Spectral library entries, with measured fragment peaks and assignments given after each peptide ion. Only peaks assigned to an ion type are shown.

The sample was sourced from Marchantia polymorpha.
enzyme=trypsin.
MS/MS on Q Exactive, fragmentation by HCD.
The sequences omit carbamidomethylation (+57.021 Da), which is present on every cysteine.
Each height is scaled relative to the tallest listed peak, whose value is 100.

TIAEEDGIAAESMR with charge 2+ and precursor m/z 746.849
102.055  9.1 <immonium E>
157.135  11.6 <IA-CO internal>
173.093  9.3 <AE-CO internal>
175.120  14.5 <y1>
185.130  22.3 <IA internal>
187.145  100.0 <a2>
197.129  12.0 <b2-H2O>
201.088  27.4 <AE internal>
215.140  46.6 <b2>
217.083  9.4 <ES internal>
259.094  8.4 <EE internal>
286.177  11.4 <b3>
522.237  11.8 <y4>
593.272  13.2 <y5>
664.309  43.9 <y6>
834.409  24.1 <y8>
949.432  29.0 <y9>
1078.479  18.8 <y10>
1207.508  18.2 <y11>
1278.571  30.2 <y12>
Probability correct: 99%